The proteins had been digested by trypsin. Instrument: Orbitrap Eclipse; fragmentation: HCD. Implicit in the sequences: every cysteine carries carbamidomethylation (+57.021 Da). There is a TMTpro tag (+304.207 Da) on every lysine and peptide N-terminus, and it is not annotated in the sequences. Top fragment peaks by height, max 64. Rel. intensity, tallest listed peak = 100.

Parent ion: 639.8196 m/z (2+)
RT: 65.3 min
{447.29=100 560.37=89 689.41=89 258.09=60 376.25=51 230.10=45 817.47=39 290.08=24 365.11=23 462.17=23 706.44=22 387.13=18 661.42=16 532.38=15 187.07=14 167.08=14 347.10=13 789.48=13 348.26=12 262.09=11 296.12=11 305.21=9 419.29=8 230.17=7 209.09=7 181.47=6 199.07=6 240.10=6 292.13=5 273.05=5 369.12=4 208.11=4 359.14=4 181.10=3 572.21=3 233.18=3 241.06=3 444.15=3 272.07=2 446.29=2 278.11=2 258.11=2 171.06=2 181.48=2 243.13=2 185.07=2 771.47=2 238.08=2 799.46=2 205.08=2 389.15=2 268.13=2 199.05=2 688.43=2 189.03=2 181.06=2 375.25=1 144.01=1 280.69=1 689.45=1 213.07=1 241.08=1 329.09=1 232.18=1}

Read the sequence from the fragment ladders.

The precursor m/z of 639.8196 at charge 2+ translates to a neutral mass of 1277.625 Da.

y series read C-terminus first; origin at water plus a proton (19.018):
y? 205.08: +186.06 = a gap that could be W, or A + D, or E + G
y? 365.11: +160.03 = C(+57.02)
y? 462.17: +97.06 = P
Going from the last y ion to the whole peptide (MH+): 816.46 = a gap that this step does not resolve

Reading the b ions from the N-terminus, with a proton (1.007) as the start:
b1 376.25: +375.24 = A with the terminal +304.21
b2 447.29: +71.04 = A
b3 560.37: +113.08 = L/I
b4 689.41: +129.04 = E
b5 817.47: +128.06 = Q

So far the sequence reads AALEQPC(186.06 Da), with masses in place of the unread parts. I and L are not distinguished.

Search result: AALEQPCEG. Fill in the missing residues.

- EG: calculated 186.064, observed 186.06
The peptide's calculated mass is 1277.625 Da.

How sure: 0.99
Identified fragments: b2 = 447.29, b3 = 560.37, b4 = 689.41, internal PC = 258.09, b1 = 376.25, internal PC-CO = 230.10, b5 = 817.47, internal CE = 290.08, y3 = 365.11, y4 = 462.17, internal PCE = 387.13, a4 = 661.42, a3 = 532.38, y2-H2O = 187.07, y3-H2O = 347.10, a5 = 789.48, a1 = 348.26, internal CE-CO = 262.09, whole tag = 305.21, a2 = 419.29, internal EQ-H2O = 240.10, internal PCE-H2O = 369.12, y5-H2O = 572.21, y4-H2O = 444.15, internal CE-H2O = 272.07, internal EQ = 258.11, internal LE = 243.13, b5-H2O = 799.46, y2 = 205.08